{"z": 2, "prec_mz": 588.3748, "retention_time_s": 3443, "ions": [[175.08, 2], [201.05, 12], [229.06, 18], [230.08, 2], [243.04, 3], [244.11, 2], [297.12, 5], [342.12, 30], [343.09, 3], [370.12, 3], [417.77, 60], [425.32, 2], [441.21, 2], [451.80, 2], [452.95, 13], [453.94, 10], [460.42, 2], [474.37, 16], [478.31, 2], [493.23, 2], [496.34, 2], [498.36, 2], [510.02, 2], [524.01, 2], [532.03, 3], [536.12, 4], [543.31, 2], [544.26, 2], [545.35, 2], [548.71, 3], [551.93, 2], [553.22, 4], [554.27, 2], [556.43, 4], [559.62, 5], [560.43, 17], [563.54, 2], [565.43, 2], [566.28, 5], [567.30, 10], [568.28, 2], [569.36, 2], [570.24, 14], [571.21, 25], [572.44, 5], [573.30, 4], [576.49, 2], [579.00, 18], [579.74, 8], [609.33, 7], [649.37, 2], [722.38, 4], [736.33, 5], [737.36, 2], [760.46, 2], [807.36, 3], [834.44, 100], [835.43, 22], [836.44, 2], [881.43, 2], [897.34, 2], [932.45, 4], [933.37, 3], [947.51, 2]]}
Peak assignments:
567.30  y5
834.44  y8 +PGI
417.77  y8 2+
474.37  y9 2+ +L
229.06  b2 +DL
342.12  b3 +L
609.33  b6 +PGI
722.38  b7 +L
932.45  b9 +PL
201.05  a2
568.28  y5 iso1
835.43  y8 iso1
933.37  b9 iso1
Interpretation: DLLPGILPLPK
ID confidence: near certain, 99%
Other candidates: none close
Molecular formula: C57H98N12O14; Theoretical neutral mass: 1174.7325 Da; Error: +2.1 ppm; Matched intensity: 57%; Bond coverage: 5 of 10; Measured neutral mass: 1174.735 Da

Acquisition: Sample conditions: run type: standard; material: synthetic tryptic peptide pool. Instrument used: Orbitrap Fusion ETD. Fragmentation used: CID. Low-resolution MS/MS; allow 0.5 m/z on fragment masses. Material: synthetic peptides.